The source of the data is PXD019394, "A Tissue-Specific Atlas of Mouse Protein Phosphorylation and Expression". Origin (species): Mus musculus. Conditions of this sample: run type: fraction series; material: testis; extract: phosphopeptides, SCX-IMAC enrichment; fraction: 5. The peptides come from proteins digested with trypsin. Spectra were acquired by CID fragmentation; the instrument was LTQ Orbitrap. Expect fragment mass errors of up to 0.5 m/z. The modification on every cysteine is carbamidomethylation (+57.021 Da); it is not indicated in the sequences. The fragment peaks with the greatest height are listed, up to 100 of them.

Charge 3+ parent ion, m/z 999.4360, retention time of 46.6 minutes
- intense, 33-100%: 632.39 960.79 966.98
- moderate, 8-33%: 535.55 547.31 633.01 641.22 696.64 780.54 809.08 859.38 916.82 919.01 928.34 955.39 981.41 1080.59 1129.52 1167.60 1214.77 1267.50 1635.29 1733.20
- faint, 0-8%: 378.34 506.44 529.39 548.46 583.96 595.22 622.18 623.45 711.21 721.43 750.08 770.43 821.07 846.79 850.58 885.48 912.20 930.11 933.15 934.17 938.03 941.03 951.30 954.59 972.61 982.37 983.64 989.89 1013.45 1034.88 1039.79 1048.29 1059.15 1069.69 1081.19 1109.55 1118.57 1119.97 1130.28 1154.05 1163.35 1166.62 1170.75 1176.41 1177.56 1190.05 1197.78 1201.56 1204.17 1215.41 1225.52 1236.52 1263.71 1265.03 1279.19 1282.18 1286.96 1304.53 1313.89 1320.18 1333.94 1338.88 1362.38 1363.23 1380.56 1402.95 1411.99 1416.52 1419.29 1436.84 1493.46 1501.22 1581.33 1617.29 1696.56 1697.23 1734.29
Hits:
  EDLS[+79.9663]DVT[+79.9663]DEDTGPAQPPPPSKLPGAFR | very high, 99%
Molecular formula: C123H192N32O51P2; Precursor mass error: -0.9 ppm; Explained intensity: 50%; Cleavages seen: 14 of 26; Taxon: Mus musculus; Measured neutral mass: 2995.286 Da
Explained peaks: {"547.31": "y5+", "972.61": "y9+", "1069.69": "y10+", "535.55": "y10++", "1166.62": "y11+", "1263.71": "y12+", "632.39": "y12++", "696.64": "y13++", "780.54": "y15++", "809.08": "y16++", "859.38": "y17++", "916.82": "y18++", "981.41": "y19++", "1129.52": "y21++", "1236.52": "y23++", "1320.18": "y24++", "1380.56": "b11+", "954.59": "y9-H2O+", "1080.59": "y21-H3PO4++", "641.22": "b6-H3PO4+", "1119.97": "b21-H3PO4++", "1176.41": "b22-H3PO4++", "955.39": "b17-H2O++ or y9-NH3+", "966.98": "precursor-H3PO4+++", "548.46": "y5+ 13C"}